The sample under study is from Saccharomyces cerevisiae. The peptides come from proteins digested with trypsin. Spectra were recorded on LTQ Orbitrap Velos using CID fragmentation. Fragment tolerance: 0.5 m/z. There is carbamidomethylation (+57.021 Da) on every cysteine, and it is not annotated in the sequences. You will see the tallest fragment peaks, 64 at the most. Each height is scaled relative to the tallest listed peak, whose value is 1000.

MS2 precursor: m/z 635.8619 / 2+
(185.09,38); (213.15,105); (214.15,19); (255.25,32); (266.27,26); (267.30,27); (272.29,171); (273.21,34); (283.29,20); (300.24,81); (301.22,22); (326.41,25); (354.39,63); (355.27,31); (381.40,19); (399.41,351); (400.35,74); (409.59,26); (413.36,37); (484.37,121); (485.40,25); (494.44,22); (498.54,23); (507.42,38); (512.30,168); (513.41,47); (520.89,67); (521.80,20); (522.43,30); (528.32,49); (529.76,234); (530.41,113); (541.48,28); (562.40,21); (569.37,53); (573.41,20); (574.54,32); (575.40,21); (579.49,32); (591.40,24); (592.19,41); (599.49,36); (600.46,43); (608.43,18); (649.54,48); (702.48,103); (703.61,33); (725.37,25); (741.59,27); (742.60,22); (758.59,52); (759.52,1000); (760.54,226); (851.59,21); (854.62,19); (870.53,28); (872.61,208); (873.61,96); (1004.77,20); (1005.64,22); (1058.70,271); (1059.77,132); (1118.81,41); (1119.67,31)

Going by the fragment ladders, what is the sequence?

Precursor m/z = 635.8619, charge = 2+, neutral mass = 1269.709 Da.

The y series goes from the C-terminus, and its starting value is water plus a proton (19.018):
y2 266.27: +247.25 = a gap that could be C(+57.02) + S
y3 413.36: +147.09 = F
y4 528.32: +114.96 = D
y6 702.48: +174.16 = a mass that would fit S + S
y7 759.52: +57.04 = G
y8 872.61: +113.09 = L/I
y9 1058.70: +186.09 = W
Subtracting the last y ion from MH+: 212.02 = a gap that could be D + P, or L/I + V

b ions, from the N-terminus, starting at a proton (1.007):
b2 213.15: +212.14 = a gap that could be D + P, or L/I + V
b3 399.41: +186.26 = W
b4 512.30: +112.89 = L/I
b5 569.37: +57.07 = G
b ion 1005.64: +436.27 = a gap (residues unknown)
b ion 1118.81: +113.17 = L/I
From: last b ion; to: whole peptide (MH+ - H2O); difference: 133.90 = a gap (residues unknown)

Combined: [212.14 Da]WLG[174.16 Da]DFL[133.90 Da]. These steps give only the mass of each gap. L is written for L/I.

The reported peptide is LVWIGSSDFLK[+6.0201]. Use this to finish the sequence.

212.14 = LV (calculated 212.152)
174.16 = SS (calculated 174.064)
133.90 = K[+6.0201] (calculated 134.115)
Whole peptide: calculated 1269.706 Da, measured 1269.709.

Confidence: 0.99
Peak assignments: {"213.15": "b2", "266.27": "y2", "381.40": "b3-H2O", "399.41": "b3", "400.35": "b3+i", "413.36": "y3", "484.37": "a4", "494.44": "b4-H2O", "512.30": "b4", "513.41": "b4+i", "528.32": "y4", "529.76": "y9^2", "541.48": "a5", "569.37": "b5", "579.49": "y10^2", "702.48": "y6", "703.61": "y6+i", "725.37": "b7-H2O", "741.59": "y7-H2O", "759.52": "y7", "760.54": "y7+i", "854.62": "y8-H2O", "872.61": "y8", "873.61": "y8+i", "1005.64": "b9", "1058.70": "y9", "1059.77": "y9+i", "1118.81": "b10", "1119.67": "b10+i"}